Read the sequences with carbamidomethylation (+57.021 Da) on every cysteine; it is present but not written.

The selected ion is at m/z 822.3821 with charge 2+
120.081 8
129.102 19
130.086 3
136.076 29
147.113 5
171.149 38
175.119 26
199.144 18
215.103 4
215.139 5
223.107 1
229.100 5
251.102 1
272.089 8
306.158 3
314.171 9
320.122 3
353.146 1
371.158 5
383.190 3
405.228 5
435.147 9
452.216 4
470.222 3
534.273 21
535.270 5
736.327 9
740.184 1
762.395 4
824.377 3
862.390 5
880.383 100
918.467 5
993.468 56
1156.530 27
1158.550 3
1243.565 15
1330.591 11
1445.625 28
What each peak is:
y1: 175.119
y2: 306.158
y3: 405.228
y4: 534.273
y6: 736.327
y8: 880.383
y9: 993.468
y10: 1156.530
y11: 1243.565
y12: 1330.591
y13: 1445.625
b2: 199.144
b3: 314.171
b4-H2O: 383.190
b5-H2O: 470.222
a2: 171.149
int VD: 215.103
int SY-CO: 223.107
int SY: 251.102
imm(Y): 136.076
Call: VVDSSYLGSSDEVMR
Assignment confidence: very high
Close rivals: none close
Chemical formula: C68H110N18O27S; Precursor error: -0.7 ppm; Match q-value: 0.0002; Stretches of unproven order: G8-S9, S10-D11

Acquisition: Source organism: Arabidopsis thaliana. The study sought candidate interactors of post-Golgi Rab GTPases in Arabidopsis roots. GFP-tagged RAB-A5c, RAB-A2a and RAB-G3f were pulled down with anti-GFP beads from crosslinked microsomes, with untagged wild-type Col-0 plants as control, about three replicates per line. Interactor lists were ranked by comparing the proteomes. Recorded for this sample: strain: Col-0; material: roots; treatment: naphthyl acetic acid; dose: 5 µM; time: 3 days after treatment (17 days growth); medium: 0.3x Murashige and Skoog, 1% sucrose, liquid; extract: anti-GFP co-immunoprecipitation of crosslinked microsomes. Digestion: trypsin. The mass spectrometer was Q Exactive.